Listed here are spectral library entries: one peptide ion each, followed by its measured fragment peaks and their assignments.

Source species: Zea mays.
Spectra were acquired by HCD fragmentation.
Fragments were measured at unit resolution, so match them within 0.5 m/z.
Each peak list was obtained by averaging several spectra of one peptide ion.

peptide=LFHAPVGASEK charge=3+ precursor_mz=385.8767
m/z 129.59 (I 51) m/z 130.34 (I 19) m/z 136.14 (I 10) m/z 147.23 (I 60) [y1] m/z 157.21 (I 20)
m/z 166.12 (I 9) m/z 169.21 (I 27) m/z 171.18 (I 28) m/z 175.21 (I 27) m/z 176.22 (I 9)
m/z 181.18 (I 21) m/z 183.20 (I 9) m/z 189.15 (I 14) m/z 198.17 (I 21) m/z 199.23 (I 20)
m/z 209.19 (I 42) m/z 212.22 (I 11) m/z 216.19 (I 17) m/z 217.25 (I 20) m/z 228.99 (I 61)
m/z 234.25 (I 13) m/z 237.19 (I 13) m/z 240.17 (I 19) m/z 247.03 (I 16) m/z 248.25 (I 15)
m/z 257.19 (I 14) m/z 258.22 (I 36) [y2-H2O] m/z 267.16 (I 10) m/z 268.20 (I 16) m/z 269.57 (I 13)
m/z 276.25 (I 21) [y2] m/z 285.22 (I 61) m/z 286.20 (I 9) m/z 295.18 (I 11) m/z 299.24 (I 10)
m/z 307.01 (I 12) m/z 308.01 (I 9) m/z 319.36 (I 13) m/z 327.21 (I 19) m/z 334.22 (I 21)
m/z 345.23 (I 12) [y3-H2O] m/z 356.20 (I 52) m/z 363.24 (I 60) [y3] m/z 366.21 (I 14) m/z 380.27 (I 27)
m/z 398.29 (I 91) [b3] m/z 399.30 (I 17) [b3+i] m/z 434.32 (I 20) [y4] m/z 441.35 (I 13) m/z 452.29 (I 18)
m/z 469.33 (I 43) [b4] m/z 470.32 (I 10) [b4+i] m/z 473.31 (I 9) m/z 481.32 (I 20) m/z 491.35 (I 100) [y5]
m/z 492.33 (I 18) [y5+i] m/z 495.34 (I 13) m/z 523.39 (I 9) m/z 566.39 (I 10) [b5] m/z 590.41 (I 13) [y6]
m/z 658.47 (I 11) m/z 687.45 (I 24) [y7] m/z 758.47 (I 16) [y8] m/z 773.49 (I 15)
Posterior probability: 99%

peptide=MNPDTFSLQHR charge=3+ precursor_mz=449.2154
m/z 129.27 (I 22) m/z 136.09 (I 17) m/z 155.17 (I 9) m/z 156.20 (I 12) m/z 157.12 (I 13)
m/z 158.12 (I 10) m/z 169.19 (I 9) m/z 173.19 (I 26) m/z 175.21 (I 71) [y1] m/z 181.17 (I 10)
m/z 185.16 (I 34) m/z 201.19 (I 58) m/z 207.20 (I 11) m/z 212.18 (I 12) m/z 213.18 (I 48)
m/z 217.15 (I 14) m/z 221.23 (I 21) m/z 229.16 (I 24) [b2-NH3] m/z 235.18 (I 23) m/z 246.16 (I 21) [b2]
m/z 249.21 (I 11) m/z 251.21 (I 10) m/z 252.18 (I 9) m/z 270.21 (I 10) m/z 293.15 (I 12)
m/z 295.21 (I 12) [y2-NH3] m/z 296.20 (I 16) m/z 312.28 (I 36) [y2] m/z 314.21 (I 29) m/z 320.70 (I 11) [y5²⁺]
m/z 343.29 (I 16) [b3] m/z 361.17 (I 10) m/z 382.36 (I 9) m/z 394.28 (I 18) [y6²⁺] m/z 406.28 (I 9)
m/z 415.27 (I 10) m/z 423.32 (I 15) [y3-NH3] m/z 433.28 (I 9) m/z 440.34 (I 48) [y3] m/z 441.28 (I 12) [y3+i]
m/z 444.88 (I 11) [y7²⁺ or b8-H2O²⁺] m/z 492.52 (I 15) m/z 493.45 (I 9) m/z 502.41 (I 10) [y8²⁺] m/z 541.10 (I 77)
m/z 542.09 (I 17) m/z 550.96 (I 23) [y9²⁺] m/z 553.43 (I 35) [y4] m/z 570.35 (I 9) m/z 573.06 (I 20)
m/z 623.49 (I 13) m/z 635.42 (I 14) m/z 640.46 (I 100) [y5] m/z 641.44 (I 22) [y5+i] m/z 690.50 (I 16)
m/z 706.46 (I 9) [b6] m/z 787.55 (I 55) [y6] m/z 788.53 (I 17) [y6+i] m/z 888.57 (I 61) [y7] m/z 889.59 (I 19) [y7+i]
m/z 905.61 (I 14) m/z 985.55 (I 13) m/z 1003.58 (I 54) [y8] m/z 1004.53 (I 16) [y8+i]
Posterior probability: 99%

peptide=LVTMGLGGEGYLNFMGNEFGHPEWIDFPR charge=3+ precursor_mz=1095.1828
m/z 120.11 (I 35) [imm F] m/z 136.10 (I 30) [imm Y] m/z 143.14 (I 18) m/z 157.02 (I 20) [y1-H2O] m/z 159.08 (I 29) [imm W]
m/z 169.11 (I 21) m/z 171.13 (I 24) m/z 175.17 (I 33) [y1] m/z 183.19 (I 21) m/z 185.13 (I 59) [a2]
m/z 187.14 (I 22) m/z 201.11 (I 20) m/z 213.14 (I 53) [b2] m/z 229.21 (I 19) m/z 230.15 (I 27)
m/z 233.04 (I 32) m/z 244.12 (I 22) m/z 262.09 (I 19) m/z 272.03 (I 31) [y2] m/z 290.09 (I 28)
m/z 296.17 (I 25) [b3-H2O] m/z 303.19 (I 25) m/z 314.10 (I 43) [b3] m/z 315.18 (I 21) m/z 375.16 (I 23)
m/z 403.22 (I 22) m/z 419.21 (I 81) [y3] m/z 420.12 (I 19) [y3+i] m/z 498.23 (I 24) m/z 503.21 (I 27)
m/z 534.27 (I 18) [y4] m/z 647.38 (I 19) [y5] m/z 780.37 (I 19) m/z 833.48 (I 26) [y6] m/z 851.08 (I 28) [y14²⁺]
m/z 916.62 (I 28) [y15²⁺] m/z 985.44 (I 25) m/z 989.77 (I 20) [y16²⁺] m/z 990.50 (I 27) m/z 1003.65 (I 20)
m/z 1041.82 (I 17) m/z 1047.60 (I 29) m/z 1059.52 (I 100) [y8] m/z 1060.49 (I 72) [y8+i] m/z 1061.45 (I 21)
m/z 1103.70 (I 32) [y18²⁺] m/z 1104.53 (I 24) m/z 1169.74 (I 21) m/z 1170.68 (I 26) m/z 1197.67 (I 18)
m/z 1200.86 (I 24) m/z 1213.67 (I 33) [y20²⁺] m/z 1214.58 (I 25) m/z 1253.59 (I 18) [y10] m/z 1299.50 (I 21)
m/z 1300.21 (I 61) m/z 1301.27 (I 31) m/z 1306.80 (I 28) [y22²⁺] m/z 1307.62 (I 18) m/z 1335.35 (I 61) [y23²⁺]
m/z 1336.29 (I 47) m/z 1391.83 (I 21) [y24²⁺] m/z 1420.37 (I 39) [y25²⁺] m/z 1421.37 (I 19)
Posterior probability: 99%

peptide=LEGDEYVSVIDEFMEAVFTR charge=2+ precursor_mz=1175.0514
m/z 243.18 (I 14) [b2] m/z 286.28 (I 3) m/z 516.33 (I 6) [a5] m/z 522.42 (I 11) [y4] m/z 558.35 (I 5)
m/z 564.36 (I 6) m/z 576.37 (I 11) [y5-NH3] m/z 577.36 (I 4) [y5-NH3+i] m/z 593.49 (I 23) [y5] m/z 613.41 (I 5)
m/z 657.43 (I 3) m/z 663.36 (I 4) m/z 693.47 (I 8) m/z 694.44 (I 3) m/z 707.44 (I 10) [b6]
m/z 723.41 (I 5) m/z 788.52 (I 5) [b7-H2O] m/z 839.81 (I 15) m/z 853.55 (I 16) [y7] m/z 854.57 (I 5) [y7+i]
m/z 1000.58 (I 21) [y8] m/z 1129.62 (I 33) [y9] m/z 1244.64 (I 56) [y10] m/z 1245.64 (I 27) [y10+i] m/z 1357.76 (I 82) [y11]
m/z 1358.76 (I 44) [y11+i] m/z 1456.83 (I 27) [y12] m/z 1457.83 (I 17) [y12+i] m/z 1543.86 (I 100) [y13] m/z 1544.85 (I 64) [y13+i]
m/z 1642.93 (I 32) [y14] m/z 1643.95 (I 23) [y14+i] m/z 1806.95 (I 6)
Posterior probability: 99%